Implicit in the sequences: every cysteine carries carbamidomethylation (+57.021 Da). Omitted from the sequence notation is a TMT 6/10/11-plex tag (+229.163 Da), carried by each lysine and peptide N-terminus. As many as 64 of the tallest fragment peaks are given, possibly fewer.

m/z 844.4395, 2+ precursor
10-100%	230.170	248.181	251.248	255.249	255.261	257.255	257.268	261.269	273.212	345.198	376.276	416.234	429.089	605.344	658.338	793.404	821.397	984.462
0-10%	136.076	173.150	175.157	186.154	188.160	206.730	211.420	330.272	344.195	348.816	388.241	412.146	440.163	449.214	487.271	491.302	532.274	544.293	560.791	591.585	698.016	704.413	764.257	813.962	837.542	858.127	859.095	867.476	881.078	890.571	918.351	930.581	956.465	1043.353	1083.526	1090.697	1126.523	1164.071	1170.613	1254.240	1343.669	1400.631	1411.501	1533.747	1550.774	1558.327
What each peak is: 376.276 y1 +K, 491.302 y2 +D, 605.344 y3 +N, 704.413 y4 +V, 867.476 y5 +Y, 1343.669 y10, 345.198 b1 +N[+0.9840], 416.234 b2 +A, 487.271 b3 +A, 544.293 b4 +G, 658.338 b5 +N, 821.397 b6 +Y, 984.462 b7 +Y, 1083.526 b8 +V, 388.241 a2, 793.404 a6, 956.465 a7, 136.076 imm(Y), 230.170 cleaved tag
Top hit: N[+0.9840]AAGNYYVNDK
Probability correct: 99%
Alternatives: none in contention
Precursor mass error: +1.5 ppm; Backbone bonds with an ion: 10 of 10; Residues whose order the peaks leave open: none

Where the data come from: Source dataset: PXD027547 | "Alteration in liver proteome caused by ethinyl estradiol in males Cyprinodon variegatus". Biological source: Cyprinodon variegatus. For digestion, trypsin was used. The experiment used LTQ Orbitrap Elite as its mass spectrometer.